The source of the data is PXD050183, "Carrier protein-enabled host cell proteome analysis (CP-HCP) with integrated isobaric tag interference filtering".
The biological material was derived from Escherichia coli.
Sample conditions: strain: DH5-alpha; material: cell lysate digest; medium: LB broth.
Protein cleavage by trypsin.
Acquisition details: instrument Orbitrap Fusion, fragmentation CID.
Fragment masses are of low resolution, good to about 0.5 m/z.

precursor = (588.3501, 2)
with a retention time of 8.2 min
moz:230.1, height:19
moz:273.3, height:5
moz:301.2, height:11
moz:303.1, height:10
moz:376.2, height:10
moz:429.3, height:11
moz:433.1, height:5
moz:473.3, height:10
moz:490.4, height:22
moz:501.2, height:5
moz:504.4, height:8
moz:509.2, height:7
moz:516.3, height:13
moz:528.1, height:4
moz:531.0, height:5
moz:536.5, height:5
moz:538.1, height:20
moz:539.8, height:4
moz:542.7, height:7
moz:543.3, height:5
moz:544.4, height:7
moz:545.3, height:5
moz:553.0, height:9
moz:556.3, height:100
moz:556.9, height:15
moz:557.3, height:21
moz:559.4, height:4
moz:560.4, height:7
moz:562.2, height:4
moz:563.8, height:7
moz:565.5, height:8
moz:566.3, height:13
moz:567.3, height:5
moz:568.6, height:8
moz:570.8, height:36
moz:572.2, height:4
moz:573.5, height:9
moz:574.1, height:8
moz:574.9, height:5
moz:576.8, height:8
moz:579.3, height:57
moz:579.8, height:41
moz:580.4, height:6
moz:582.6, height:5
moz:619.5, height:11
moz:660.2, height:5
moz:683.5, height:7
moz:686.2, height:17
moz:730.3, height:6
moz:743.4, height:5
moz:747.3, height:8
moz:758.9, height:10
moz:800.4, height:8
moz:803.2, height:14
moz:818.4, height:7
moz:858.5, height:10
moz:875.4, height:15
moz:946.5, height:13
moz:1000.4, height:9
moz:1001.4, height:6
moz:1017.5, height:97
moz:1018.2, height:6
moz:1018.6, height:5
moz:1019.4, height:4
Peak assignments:
| m/z | ion |
|---|---|
| 376.2 | y1 |
| 433.1 | y2 |
| 490.4 | y3 |
| 619.5 | y4 |
| 747.3 | y5 |
| 875.4 | y6 |
| 301.2 | b1 |
| 429.3 | b2 |
| 686.2 | b4 |
| 743.4 | b5 |
| 800.4 | b6 |
| 473.3 | y3-NH3 |
| 730.3 | y5-NH3 |
| 858.5 | y6-NH3 |
| 273.3 | a1 |
| 579.3 | parent-H2O^2 |
Rank 1: [TMT6plex]-AQQEGGK[TMT6plex] (near certain)
Molecular formula: C44[13C]8H88N12[15N]2O16
Theoretical neutral mass: 1174.6712 Da
Precursor mass error: +12.3 ppm
Bond coverage: 6 of 6
Protein match: PTS system fructose-specific EIIB'BC component (fruA, P20966)
Residues: 458-464
Protein's organism: Escherichia coli
Neutral mass: 1174.686 Da